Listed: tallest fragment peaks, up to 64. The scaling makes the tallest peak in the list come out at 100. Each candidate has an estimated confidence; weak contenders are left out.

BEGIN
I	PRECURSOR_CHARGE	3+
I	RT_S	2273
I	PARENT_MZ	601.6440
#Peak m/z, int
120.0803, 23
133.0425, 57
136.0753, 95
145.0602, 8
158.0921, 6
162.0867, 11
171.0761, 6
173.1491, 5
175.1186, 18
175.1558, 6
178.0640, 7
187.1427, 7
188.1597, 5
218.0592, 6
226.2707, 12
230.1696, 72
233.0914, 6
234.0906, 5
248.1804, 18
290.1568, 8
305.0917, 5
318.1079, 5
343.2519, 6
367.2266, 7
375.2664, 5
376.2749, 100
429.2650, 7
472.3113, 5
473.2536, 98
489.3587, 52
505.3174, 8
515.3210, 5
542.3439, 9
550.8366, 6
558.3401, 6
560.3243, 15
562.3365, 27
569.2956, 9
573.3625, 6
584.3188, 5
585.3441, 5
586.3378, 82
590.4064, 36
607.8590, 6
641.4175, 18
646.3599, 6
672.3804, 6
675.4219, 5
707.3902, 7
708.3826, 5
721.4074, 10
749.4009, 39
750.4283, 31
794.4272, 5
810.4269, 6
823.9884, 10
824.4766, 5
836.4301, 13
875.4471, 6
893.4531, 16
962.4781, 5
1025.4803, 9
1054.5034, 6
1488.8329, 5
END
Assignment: (+229.16)-GADIYSGC(+57.02)C(+57.02)TLK(+229.16) (confident)
PTMs: a TMT 6/10/11-plex tag on the N-terminus, carbamidomethylation on C8, carbamidomethylation on C9 and a TMT 6/10/11-plex tag on K12; Precursor mass error: -0.4 ppm; Cleavages seen: 9 of 11; Source protein: Heterogeneous nuclear ribonucleoprotein L (HNRNPL, P14866); Location: 253-264; Organism: Homo sapiens; Precursor neutral mass: 1801.910 Da
What each peak is: 376.2749 y1 | 489.3587 y2 | 590.4064 y3 | 750.4283 y4 | 473.2536 b3 | 586.3378 b4 | 749.4009 b5 | 836.4301 b6 | 893.4531 b7 | 875.4471 b7-H2O | 558.3401 a4 | 721.4074 a5 | 145.0602 internal SG | 218.0592 internal GC(+57.02) | 305.0917 internal SGC(+57.02) | 133.0425 Imm-C(cam) | 136.0753 Imm-Y | 230.1696 intact tag

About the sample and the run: Organism of origin: Homo sapiens. Conditions of this sample: strain: SaOS-2; material: osteosarcoma cells; tmt mix: MST4 overexpression and empty vector control, three replicates each. Proteolytic enzyme: trypsin. Tandem mass spectra were obtained on Orbitrap Fusion by means of HCD fragmentation.